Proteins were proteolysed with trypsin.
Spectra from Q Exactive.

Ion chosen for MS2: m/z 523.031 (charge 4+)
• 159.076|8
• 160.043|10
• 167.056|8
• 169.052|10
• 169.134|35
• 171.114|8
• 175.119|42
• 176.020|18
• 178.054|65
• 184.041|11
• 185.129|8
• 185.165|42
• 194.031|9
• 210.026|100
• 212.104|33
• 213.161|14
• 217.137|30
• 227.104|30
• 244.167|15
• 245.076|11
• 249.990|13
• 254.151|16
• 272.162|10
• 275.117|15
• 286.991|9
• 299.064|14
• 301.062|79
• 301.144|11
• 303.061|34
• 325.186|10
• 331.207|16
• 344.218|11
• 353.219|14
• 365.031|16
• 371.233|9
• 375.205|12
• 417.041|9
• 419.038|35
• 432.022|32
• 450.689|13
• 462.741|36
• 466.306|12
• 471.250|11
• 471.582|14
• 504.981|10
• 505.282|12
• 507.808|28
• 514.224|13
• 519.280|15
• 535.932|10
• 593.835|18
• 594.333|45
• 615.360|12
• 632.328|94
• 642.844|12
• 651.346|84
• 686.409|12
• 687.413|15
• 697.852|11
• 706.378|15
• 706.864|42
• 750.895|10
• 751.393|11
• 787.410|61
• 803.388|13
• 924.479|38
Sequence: IVGTIPNMPEIHGDGAGVGVR
Confidence in the match: 0.90
PTMs: none | Theoretical neutral mass: 2088.0786 Da | Bonds covered: 11 of 20 | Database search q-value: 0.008 | Stretches of unproven order: I1-V2, G3-T4, P6-N7, P9-E10, G13-D14, G15-V18, G19-V20
Labelled peaks:
y1 175.119
a2 185.165
b2 213.161
GTI-H2O internal 254.151
GTI internal 272.162
IPN internal 325.186
y3 331.207
b4-H2O 353.219
b4 371.233
y10++ 462.741
b5-H2O 466.306
y11++ 519.280
y16+++ 535.932
y7 615.360
y13++ 632.328
b12-H2O++ 642.844
y14++ 697.852
y9 787.410
y16++ 803.388
y10 924.479